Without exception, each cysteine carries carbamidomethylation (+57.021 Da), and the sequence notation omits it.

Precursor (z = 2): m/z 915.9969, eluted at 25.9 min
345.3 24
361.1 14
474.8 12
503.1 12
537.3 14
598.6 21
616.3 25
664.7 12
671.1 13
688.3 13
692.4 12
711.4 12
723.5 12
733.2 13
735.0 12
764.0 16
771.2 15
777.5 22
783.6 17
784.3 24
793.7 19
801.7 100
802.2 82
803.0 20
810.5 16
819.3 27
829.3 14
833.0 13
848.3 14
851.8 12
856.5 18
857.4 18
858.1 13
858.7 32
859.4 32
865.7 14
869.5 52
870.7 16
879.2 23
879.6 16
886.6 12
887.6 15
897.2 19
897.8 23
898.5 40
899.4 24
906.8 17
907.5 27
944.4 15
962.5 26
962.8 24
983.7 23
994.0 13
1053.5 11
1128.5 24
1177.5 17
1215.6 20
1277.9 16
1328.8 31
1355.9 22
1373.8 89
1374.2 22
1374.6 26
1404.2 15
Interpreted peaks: 345.3: y3+; 616.3: y6+; 869.5: y9+; 983.7: y10+; 1373.8: y14+; 711.4: b7+; 848.3: b8+; 962.5: b9+; 1215.6: b12+; 1328.8: b13+; 537.3: b5-H2O+; 870.7: y9+ isotope
What it could be: {"SNQKPVGHNPGVIGTPTK": "good"}
PTMs: none | Monoisotopic mass: 1829.9748 Da | Precursor error: +2.4 ppm | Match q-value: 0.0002 | Precursor neutral mass: 1829.979 Da

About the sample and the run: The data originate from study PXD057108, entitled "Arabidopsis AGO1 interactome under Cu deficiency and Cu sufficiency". Source species: Arabidopsis thaliana. The study searches for proteins interacting with ARGONAUTE 1 (AGO1) in Arabidopsis seedlings grown under copper deficiency or copper sufficiency. Twin-Strep-tagged AGO1 complexes from independent transgenic lines were affinity purified and identified by tandem MS, with a TST-GFP line as a control for nonspecific binding. Sample details: strain: Col-0; material: seedlings; time: 12 days growth; extract: Strep-Tactin affinity purification of TST-AGO1 complexes. Digest: trypsin. Fragmentation by CID; spectra measured on Orbitrap Fusion. MS2 resolution: low (0.5 m/z tolerance).